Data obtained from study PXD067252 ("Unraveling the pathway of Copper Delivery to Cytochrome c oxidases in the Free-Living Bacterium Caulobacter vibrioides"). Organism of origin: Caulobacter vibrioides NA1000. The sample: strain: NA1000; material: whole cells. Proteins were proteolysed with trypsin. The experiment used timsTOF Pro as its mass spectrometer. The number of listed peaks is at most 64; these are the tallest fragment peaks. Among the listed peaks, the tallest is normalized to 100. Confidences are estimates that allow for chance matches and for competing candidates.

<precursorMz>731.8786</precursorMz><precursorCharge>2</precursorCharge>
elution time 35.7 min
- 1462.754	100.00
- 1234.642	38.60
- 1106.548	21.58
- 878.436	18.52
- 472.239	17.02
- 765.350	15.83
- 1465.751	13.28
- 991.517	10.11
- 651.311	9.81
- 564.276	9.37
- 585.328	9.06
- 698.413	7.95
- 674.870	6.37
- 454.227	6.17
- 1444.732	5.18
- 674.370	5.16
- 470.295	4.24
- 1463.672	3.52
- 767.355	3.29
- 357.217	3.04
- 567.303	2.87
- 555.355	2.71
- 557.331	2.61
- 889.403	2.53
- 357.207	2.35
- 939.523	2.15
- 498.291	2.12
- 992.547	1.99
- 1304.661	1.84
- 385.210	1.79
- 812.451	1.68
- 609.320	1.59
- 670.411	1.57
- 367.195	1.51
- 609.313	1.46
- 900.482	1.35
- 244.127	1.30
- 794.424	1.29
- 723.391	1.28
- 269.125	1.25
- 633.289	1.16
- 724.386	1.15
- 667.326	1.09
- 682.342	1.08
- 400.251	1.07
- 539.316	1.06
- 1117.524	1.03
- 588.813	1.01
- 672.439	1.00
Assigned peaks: 564.276 y4; 651.311 y5 +S; 765.350 y6 +N; 878.436 y7 +L; 991.517 y8 +I; 1106.548 y9 +D; 1234.642 y10 +K; 674.370 y11^2+ +I; 357.217 b3 +DIK; 472.239 b4 +D; 585.328 b5 +I; 698.413 b6 +L; 812.451 b7 +N; 633.289 y5-H2O; 609.313 y10-NH3^2+; 454.227 b4-H2O; 567.303 b5-H2O; 557.331 a5; 670.411 a6; 1462.754 prec; 470.295 internal IKDI; 674.870 y11^2+ iso1
Peptide call: DIKDILNSPYER
Est. probability: 99%
Formula: C64H103N17O22
Calculated monoisotopic mass: 1461.7464 Da
Matched intensity: 83%
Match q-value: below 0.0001
Protein: UvrABC system protein B (uvrB, A0A0H3CCA9)
Species: Caulobacter vibrioides
Precursor neutral mass: 1461.743 Da
Order not shown by the fragments: P9-R12